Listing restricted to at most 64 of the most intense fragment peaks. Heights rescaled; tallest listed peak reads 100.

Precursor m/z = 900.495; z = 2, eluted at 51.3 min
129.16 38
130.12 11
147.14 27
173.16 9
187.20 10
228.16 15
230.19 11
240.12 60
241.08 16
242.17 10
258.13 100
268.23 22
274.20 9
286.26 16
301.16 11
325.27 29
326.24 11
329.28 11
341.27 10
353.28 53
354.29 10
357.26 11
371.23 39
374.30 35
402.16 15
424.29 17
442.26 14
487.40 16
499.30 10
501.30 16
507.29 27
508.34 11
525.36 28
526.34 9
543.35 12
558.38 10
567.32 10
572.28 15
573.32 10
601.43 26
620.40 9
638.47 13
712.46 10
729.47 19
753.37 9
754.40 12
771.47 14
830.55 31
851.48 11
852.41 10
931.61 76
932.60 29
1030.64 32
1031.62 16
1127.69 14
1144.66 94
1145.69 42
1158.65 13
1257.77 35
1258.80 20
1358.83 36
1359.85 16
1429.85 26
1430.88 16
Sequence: EQIATINVTTQNINLK - very strong
Modified residues: none | Elemental formula: C77H134N22O27 | Organism: Exaiptasia diaphana | Stretches of unproven order: E1-Q2, N14-L15
Identified fragments: 147.14 (y1); 374.30 (y3); 487.40 (y4); 601.43 (y5); 729.47 (y6); 830.55 (y7); 931.61 (y8); 1030.64 (y9); 1144.66 (y10); 1257.77 (y11); 1358.83 (y12); 1429.85 (y13); 258.13 (b2); 371.23 (b3); 442.26 (b4); 543.35 (b5); 129.16 (y1-18); 357.26 (y3-17); 712.46 (y6-17); 1127.69 (y10-17); 240.12 (b2-18); 353.28 (b3-18); 424.29 (b4-18); 525.36 (b5-18); 638.47 (b6-18); 753.37 (b7-17); 851.48 (b8-18); 230.19 (a2); 932.60 (y8 iso1); 1031.62 (y9 iso1); 1145.69 (y10 iso1); 1258.80 (y11 iso1); 1359.85 (y12 iso1); 1430.88 (y13 iso1)

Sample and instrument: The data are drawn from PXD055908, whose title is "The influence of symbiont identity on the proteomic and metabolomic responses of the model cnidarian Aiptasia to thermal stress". The biological source of the sample is Exaiptasia diaphana. Sample conditions: material: host tissue fraction (symbionts removed). Digestion protease: trypsin. For these measurements the instrument was Orbitrap Fusion Lumos and fragmentation was done by HCD. Expect fragment mass errors of up to 0.5 m/z.